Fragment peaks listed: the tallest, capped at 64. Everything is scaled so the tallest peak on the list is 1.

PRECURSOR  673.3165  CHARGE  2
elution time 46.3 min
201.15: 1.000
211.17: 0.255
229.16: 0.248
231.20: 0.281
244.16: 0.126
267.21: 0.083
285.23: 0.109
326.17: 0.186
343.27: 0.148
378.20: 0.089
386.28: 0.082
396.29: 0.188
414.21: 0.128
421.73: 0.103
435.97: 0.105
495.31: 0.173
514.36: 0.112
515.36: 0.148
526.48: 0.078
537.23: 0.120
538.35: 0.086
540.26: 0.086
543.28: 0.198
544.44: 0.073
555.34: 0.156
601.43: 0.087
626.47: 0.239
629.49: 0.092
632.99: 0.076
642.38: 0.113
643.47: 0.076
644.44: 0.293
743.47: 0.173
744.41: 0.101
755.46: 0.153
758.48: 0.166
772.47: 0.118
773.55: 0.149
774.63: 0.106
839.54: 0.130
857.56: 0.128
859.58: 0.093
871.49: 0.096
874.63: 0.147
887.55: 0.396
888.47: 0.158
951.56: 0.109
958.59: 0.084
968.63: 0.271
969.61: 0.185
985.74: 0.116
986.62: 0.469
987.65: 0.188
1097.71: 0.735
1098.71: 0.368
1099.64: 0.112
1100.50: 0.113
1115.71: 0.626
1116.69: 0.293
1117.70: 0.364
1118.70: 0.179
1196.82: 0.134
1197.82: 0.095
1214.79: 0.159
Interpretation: EVDQTFHEEVI
Match confidence: 99%
Modified residues: none | Elemental formula: C59H88N14O22 | Calculated mass: 1344.6198 Da | Precursor mass error: -1.0 ppm | Share of listed intensity explained: 58% | Bond coverage: 8 of 10 | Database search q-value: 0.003 | Measured neutral mass: 1344.618 Da | Peptide ends: one end was not made by the enzyme
Annotation: 231.20 -> y2, 626.47 -> y5, 773.55 -> y6, 874.63 -> y7, 1117.70 -> y9, 229.16 -> b2, 857.56 -> b7, 986.62 -> b8, 1115.71 -> b9, 1214.79 -> b10, 211.17 -> b2-H2O, 326.17 -> b3-H2O, 555.34 -> b5-H2O, 839.54 -> b7-H2O, 968.63 -> b8-H2O, 1097.71 -> b9-H2O, 1196.82 -> b10-H2O, 201.15 -> a2, 969.61 -> b8-H2O M+1, 987.65 -> b8 M+1, 1098.71 -> b9-H2O M+1, 1116.69 -> b9 M+1, 1118.70 -> y9 M+1, 1197.82 -> b10-H2O M+1

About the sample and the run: Derived from Arabidopsis thaliana. Experimental condition: genotype: DCS4 overexpression (Flag tag); treatment: immunoprecipitation bait DCS4 (Flag tag). Digestion was done with trypsin. The measurements used Orbitrap Fusion as the mass spectrometer and HCD for fragmentation. Expect fragment mass errors of up to 0.5 m/z.